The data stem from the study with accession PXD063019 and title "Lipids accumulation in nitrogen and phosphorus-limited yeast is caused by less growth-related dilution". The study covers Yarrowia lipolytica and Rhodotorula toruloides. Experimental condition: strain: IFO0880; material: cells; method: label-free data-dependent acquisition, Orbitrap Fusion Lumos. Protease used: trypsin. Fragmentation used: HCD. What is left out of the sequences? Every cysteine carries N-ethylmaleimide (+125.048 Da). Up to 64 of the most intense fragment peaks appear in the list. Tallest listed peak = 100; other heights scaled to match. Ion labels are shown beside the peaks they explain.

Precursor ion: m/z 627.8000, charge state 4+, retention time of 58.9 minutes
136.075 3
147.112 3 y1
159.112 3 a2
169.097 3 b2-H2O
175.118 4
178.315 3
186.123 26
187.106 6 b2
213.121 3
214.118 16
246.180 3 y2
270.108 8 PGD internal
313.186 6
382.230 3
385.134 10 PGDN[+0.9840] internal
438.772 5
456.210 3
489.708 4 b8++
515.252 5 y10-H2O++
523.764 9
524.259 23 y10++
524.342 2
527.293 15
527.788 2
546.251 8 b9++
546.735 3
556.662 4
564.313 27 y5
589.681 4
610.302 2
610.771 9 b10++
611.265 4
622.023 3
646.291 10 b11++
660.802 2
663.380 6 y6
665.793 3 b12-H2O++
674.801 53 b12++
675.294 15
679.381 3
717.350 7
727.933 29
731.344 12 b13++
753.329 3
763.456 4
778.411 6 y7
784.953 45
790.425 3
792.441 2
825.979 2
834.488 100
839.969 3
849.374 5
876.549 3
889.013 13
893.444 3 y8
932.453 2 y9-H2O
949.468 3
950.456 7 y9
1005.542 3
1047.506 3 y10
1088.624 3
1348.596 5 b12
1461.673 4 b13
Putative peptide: SVEMHHEQLEAGLPGDN[+0.9840]VGFNVK, 0.99
Modified residues: deamidation on N17 | Explained intensity: 38% | Bonds covered: 14 of 22 | Measured neutral mass: 2507.171 Da